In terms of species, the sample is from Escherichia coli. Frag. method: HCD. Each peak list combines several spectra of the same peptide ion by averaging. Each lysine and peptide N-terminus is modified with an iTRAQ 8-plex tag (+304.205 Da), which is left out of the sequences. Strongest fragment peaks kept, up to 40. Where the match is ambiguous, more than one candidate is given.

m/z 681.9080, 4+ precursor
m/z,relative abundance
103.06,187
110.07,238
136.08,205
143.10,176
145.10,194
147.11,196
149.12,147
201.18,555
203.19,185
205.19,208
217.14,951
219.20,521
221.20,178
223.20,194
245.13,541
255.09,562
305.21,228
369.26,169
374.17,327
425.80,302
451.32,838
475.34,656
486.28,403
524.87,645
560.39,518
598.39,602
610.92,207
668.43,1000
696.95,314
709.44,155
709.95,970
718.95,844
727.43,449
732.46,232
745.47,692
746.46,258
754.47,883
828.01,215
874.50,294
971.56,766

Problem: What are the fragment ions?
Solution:
y1 451.32
y2 598.39
y3 727.43
y4 874.50
y5 971.56
y5²⁺ 486.28
b1²⁺ 369.26
b2²⁺ 425.80
b3²⁺ 475.34
b4²⁺ 524.87
b5²⁺ 560.39
b6²⁺ 610.92
b7²⁺ 668.43
b8²⁺ 718.95
b9²⁺ 754.47
b10²⁺ 828.01
b8-H2O²⁺ 709.95
b9-H2O²⁺ 745.47
internal PF-CO 217.14
internal PF 245.13
internal PFE 374.17
tag ion 305.21

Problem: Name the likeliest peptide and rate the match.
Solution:
1) KLVVATDTAFVPFEFK [99%]

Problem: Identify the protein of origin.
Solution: Glutamine-binding periplasmic protein (glnH, P0AEQ3), residues 26 to 41.

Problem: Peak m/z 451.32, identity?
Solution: m/z 451.32 is due to y1, that is, the last residue (K), charge 1+.

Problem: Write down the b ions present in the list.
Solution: b1, b2, b3, b4, b5, b6, b7, b8, b9 and b10.

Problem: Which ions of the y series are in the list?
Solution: y1, y2, y3, y4 and y5.